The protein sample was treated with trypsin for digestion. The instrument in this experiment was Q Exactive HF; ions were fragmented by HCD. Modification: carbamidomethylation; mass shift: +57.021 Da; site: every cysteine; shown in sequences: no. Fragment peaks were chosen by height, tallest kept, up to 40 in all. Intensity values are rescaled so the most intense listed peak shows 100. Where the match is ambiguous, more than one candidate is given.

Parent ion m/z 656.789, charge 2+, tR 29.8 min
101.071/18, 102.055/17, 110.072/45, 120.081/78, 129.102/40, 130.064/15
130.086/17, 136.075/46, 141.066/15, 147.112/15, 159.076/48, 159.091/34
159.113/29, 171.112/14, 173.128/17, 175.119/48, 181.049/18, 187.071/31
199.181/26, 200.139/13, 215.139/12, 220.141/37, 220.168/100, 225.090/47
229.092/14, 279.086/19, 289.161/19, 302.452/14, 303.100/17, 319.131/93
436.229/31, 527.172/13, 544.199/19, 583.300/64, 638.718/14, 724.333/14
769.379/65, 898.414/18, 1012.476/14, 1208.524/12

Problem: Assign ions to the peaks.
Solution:
120.08,imm. F
769.38,y5
583.30,y4
159.08,a2
175.12,y1
159.09,imm. W
436.23,y3
187.07,b2
289.16,y2
544.20,b5
898.41,y6
102.06,imm. E
1012.48,y7
527.17,b5-17

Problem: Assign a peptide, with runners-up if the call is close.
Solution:
  DANNEWFFNR [very strong, 99%]

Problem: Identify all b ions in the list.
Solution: b2 and b5.